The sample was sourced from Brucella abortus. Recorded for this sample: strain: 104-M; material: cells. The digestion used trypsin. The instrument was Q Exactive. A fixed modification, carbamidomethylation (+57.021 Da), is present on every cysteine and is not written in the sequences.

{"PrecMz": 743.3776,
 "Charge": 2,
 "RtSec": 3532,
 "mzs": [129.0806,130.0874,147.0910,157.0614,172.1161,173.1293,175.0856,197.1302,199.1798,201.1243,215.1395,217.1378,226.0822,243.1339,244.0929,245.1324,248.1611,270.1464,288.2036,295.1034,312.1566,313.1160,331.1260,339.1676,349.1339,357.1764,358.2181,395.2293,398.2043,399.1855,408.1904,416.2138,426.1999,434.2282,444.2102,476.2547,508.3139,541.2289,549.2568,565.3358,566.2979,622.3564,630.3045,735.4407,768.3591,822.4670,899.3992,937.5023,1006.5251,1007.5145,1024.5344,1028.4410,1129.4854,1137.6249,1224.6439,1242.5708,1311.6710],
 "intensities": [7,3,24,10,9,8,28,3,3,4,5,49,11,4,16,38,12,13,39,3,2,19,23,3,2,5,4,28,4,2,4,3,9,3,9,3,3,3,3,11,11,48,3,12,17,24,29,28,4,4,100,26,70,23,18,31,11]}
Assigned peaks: 248.1611 (y2 +TK), 395.2293 (y3 +F), 508.3139 (y4 +I), 565.3358 (y5 +G), 622.3564 (y6 +G), 735.4407 (y7 +I), 822.4670 (y8 +S), 937.5023 (y9 +D), 1024.5344 (y10 +S), 1137.6249 (y11 +L), 1224.6439 (y12 +S), 1311.6710 (y13 +S), 349.1339 (b4), 549.2568 (b6 +LS), 130.0874 (y1-NH3), 1006.5251 (y10-H2O), 1007.5145 (y10-NH3), 157.0614 (b2-H2O), 244.0929 (b3-H2O), 331.1260 (b4-H2O), 444.2102 (b5-H2O), 173.1293 (int SL-CO), 201.1243 (int SL)
Peptide call: SSSSLSDSIGGIFTK
Probability: 99%
Modified residues: none; Elemental formula: C63H104N16O25; Calculated mass: 1484.7359 Da; Protein match: Signal recognition particle receptor FtsY (ftsY, Q57AW4); Protein's organism: Brucella abortus; Neutral mass: 1484.741 Da; Order not shown by the fragments: T14-K15
Further peaks fit a co-eluting peptide: MLITEMSDYDIR, charge 2, m/z 743.85; its peaks: 245.1324 (b2), 288.2036 (y2), 358.2181 (b3), 566.2979 (y4), 899.3992 (y7), 1028.4410 (y8), 1129.4854 (y9), 1242.5708 (y10)